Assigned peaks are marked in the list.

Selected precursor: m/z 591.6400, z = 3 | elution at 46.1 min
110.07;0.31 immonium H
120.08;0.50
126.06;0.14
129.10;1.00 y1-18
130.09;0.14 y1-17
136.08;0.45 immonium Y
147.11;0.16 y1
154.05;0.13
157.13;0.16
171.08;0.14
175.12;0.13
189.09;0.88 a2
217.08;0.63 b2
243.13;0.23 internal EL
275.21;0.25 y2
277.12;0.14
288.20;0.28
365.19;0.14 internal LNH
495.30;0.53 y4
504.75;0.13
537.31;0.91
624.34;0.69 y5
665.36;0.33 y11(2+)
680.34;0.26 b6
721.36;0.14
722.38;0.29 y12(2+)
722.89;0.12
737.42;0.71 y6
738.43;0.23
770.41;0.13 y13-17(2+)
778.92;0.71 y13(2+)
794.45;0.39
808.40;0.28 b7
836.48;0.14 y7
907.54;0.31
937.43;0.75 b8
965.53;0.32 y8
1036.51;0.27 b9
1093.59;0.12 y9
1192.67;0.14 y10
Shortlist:
1. SELNHVQEVLEGYKK 90%
Molecular formula: C78H125N21O26
Monoisotopic mass: 1771.9105 Da
Error: -6.9 ppm
Precursor neutral mass: 1771.898 Da

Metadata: The sample is from Homo sapiens. Ions fragmented via HCD.